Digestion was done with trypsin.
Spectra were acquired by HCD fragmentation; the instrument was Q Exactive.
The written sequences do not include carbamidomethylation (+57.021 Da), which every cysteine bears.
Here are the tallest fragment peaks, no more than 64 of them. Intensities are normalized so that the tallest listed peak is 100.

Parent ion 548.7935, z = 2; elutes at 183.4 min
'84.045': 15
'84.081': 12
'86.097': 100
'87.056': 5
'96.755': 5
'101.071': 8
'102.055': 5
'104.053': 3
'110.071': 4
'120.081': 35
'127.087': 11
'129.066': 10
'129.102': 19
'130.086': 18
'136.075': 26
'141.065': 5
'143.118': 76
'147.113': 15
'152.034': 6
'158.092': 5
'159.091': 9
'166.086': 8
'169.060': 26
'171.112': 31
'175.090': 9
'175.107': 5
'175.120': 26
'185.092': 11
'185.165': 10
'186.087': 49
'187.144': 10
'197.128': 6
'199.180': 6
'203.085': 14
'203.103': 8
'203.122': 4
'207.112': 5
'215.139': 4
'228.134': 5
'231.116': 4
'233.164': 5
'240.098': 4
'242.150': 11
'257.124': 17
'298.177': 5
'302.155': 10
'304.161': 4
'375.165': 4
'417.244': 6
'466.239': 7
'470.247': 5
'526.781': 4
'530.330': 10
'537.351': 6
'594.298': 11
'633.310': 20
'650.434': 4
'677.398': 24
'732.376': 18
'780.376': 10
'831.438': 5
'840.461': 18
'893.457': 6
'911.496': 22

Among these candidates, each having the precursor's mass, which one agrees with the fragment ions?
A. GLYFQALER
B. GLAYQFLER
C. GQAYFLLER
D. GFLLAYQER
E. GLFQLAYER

C
How many b and y ions match? 4 for A, 5 for B, 9 for C, 2 for D and 3 for E.

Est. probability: 0.99
Peak identities: y1 = 175.120 | y2 = 304.161 | y3 = 417.244 | y4 = 530.330 | y5 = 677.398 | y6 = 840.461 | y7 = 911.496 | b2 = 186.087 | b3 = 257.124 | b2-17 = 169.060 | b3-17 = 240.098 | a2 = 158.092 | immonium E-18 = 84.045 | immonium L/I = 86.097 | immonium Q = 101.071 | immonium E = 102.055 | immonium F = 120.081 | immonium Y = 136.075
Likely also present: AVAMVLNNVVYGTHR (3+), giving b2 = 171.112 | b3 = 242.150 | y4 = 470.247 | y5 = 633.310 | y6 = 732.376